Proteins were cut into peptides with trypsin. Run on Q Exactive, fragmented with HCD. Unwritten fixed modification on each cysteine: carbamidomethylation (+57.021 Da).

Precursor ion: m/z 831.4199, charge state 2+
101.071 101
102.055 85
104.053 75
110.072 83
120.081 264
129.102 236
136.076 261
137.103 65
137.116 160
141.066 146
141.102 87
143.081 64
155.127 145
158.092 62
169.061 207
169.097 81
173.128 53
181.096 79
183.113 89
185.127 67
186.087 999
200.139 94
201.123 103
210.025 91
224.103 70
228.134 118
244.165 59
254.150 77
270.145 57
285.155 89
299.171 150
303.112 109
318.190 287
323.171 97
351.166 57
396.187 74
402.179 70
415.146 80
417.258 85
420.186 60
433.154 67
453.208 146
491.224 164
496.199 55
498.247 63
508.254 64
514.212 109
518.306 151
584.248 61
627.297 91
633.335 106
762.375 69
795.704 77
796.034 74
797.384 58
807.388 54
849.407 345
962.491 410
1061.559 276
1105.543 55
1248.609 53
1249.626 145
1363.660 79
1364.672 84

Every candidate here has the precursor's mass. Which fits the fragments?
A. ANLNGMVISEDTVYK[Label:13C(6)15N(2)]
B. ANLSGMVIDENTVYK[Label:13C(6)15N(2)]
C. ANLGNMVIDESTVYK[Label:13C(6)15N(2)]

A fits best. The matched b and y ions number 13 for A, 7 for B and 10 for C.

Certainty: 0.99
Fragment matches: 155.127 is y1 | 318.190 is y2 | 417.258 is y3 | 518.306 is y4 | 633.335 is y5 | 762.375 is y6 | 849.407 is y7 | 962.491 is y8 | 1061.559 is y9 | 1249.626 is y11 | 1363.660 is y12 | 186.087 is b2 | 299.171 is b3 | 137.116 is y1-18 | 169.061 is b2-17 | 396.187 is b4-17 | 453.208 is b5-17 | 584.248 is b6-17 | 158.092 is a2 | 173.128 is IS-28 internal | 183.113 is IS-18 internal | 200.139 is NL-28 internal | 201.123 is IS internal | 228.134 is NL internal | 285.155 is LNG internal | 303.112 is NGM internal | 402.179 is NGMV internal | 433.154 is SEDT internal | 102.055 is imm E | 104.053 is imm M | 136.076 is imm Y | 1364.672 is y12 M+1